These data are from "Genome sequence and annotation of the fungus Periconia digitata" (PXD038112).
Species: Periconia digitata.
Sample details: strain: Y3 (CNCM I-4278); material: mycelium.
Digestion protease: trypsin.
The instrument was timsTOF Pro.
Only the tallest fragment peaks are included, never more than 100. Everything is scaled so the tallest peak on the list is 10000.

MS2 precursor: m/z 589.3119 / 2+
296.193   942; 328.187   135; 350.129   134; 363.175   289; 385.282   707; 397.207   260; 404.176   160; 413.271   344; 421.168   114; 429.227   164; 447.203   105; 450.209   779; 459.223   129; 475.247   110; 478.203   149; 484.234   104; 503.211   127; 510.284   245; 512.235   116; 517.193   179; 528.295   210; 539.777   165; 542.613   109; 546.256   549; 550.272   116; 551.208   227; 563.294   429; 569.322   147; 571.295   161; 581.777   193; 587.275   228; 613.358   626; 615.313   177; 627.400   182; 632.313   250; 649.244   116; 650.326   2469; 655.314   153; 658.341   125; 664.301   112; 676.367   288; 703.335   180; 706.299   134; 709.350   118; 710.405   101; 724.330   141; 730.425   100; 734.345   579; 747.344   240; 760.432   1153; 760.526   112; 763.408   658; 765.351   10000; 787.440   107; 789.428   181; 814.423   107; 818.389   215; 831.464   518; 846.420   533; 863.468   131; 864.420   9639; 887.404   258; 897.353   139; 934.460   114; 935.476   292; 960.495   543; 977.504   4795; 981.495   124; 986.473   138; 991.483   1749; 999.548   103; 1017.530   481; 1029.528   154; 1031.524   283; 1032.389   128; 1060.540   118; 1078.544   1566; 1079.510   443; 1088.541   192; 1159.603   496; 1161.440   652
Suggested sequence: VTIVDSISGMR (99%)
Modified residues: none
Calculated monoisotopic mass: 1176.6173 Da
Precursor error: -6.8 ppm
Share of listed intensity explained: 67%
Measured neutral mass: 1176.609 Da
Order not shown by the fragments: G9-R11
Ion assignments: 296.193 is b3-H2O, 363.175 is y3, 413.271 is b4, 450.209 is y4, 510.284 is b5-H2O, 528.295 is b5, 539.777 is y10 2+, 546.256 is y5-NH3, 563.294 is y5, 632.313 is y6-H2O, 650.326 is y6, 710.405 is b7-H2O, 747.344 is y7-H2O, 765.351 is y7, 846.420 is y8-H2O, 864.420 is y8, 977.504 is y9, 1060.540 is y10-H2O, 1078.544 is y10
Probably mixed in: SVGSIFNYYK (2+, m/z 589.29): 587.275 is y4, 734.345 is y5, 934.460 is y7, 991.483 is y8